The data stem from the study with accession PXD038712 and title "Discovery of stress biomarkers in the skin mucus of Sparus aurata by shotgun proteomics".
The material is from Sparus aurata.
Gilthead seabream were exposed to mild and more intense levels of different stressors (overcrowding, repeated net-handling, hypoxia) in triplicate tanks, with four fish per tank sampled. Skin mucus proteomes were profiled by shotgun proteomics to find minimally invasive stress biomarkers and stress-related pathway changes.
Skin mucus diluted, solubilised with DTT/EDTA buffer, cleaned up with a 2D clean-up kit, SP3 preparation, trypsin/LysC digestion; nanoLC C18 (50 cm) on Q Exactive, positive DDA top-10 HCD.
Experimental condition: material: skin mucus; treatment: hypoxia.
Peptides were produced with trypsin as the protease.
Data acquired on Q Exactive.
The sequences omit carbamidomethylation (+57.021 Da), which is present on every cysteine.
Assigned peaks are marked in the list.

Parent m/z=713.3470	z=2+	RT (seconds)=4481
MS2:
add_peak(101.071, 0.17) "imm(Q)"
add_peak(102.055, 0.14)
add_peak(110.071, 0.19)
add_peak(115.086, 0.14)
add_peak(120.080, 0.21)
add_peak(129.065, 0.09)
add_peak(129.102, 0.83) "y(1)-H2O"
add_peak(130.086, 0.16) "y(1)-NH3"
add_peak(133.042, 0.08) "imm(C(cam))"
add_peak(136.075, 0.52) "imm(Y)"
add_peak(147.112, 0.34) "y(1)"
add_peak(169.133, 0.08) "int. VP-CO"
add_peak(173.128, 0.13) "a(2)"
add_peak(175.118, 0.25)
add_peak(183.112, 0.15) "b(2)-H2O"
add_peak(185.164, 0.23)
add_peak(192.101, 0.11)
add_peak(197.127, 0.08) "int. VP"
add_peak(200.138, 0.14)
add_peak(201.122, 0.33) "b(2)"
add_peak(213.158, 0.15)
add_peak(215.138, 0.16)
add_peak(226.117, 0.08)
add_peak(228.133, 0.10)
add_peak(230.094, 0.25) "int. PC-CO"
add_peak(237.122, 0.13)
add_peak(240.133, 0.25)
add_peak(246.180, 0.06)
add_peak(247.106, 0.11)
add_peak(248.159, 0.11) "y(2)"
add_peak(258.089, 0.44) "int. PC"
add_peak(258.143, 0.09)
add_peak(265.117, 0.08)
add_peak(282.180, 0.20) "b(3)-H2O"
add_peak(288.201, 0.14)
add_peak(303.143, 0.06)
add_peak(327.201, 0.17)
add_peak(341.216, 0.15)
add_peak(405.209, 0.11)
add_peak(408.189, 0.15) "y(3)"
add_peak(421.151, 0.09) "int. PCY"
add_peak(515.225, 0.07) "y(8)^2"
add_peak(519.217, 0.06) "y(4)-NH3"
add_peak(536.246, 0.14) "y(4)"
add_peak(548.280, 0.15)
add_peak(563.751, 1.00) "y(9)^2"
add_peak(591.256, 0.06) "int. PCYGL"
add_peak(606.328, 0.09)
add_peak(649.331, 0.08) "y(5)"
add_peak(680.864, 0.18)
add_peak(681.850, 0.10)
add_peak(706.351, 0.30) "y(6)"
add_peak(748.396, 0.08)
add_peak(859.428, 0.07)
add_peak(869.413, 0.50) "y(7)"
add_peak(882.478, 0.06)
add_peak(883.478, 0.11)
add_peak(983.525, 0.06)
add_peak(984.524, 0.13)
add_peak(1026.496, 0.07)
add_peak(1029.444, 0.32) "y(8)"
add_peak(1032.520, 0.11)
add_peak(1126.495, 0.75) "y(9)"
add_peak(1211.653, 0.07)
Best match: LSVPCYGLQCTK (prob. 99%)
Modified residues: only the fixed ones
Calculated mass: 1424.6792 Da
Error: +0.2 ppm
Intensity explained: 61%
Bonds covered: 10 of 11
Measured neutral mass: 1424.679 Da
Residues whose order the peaks leave open: L1-S2
Apparently also in the isolation window: LVNLTHLNLSGNK (2+), giving b(2) 213.158, b(3) 327.201, y(4) 405.209, y(8) 882.478, y(9) 983.525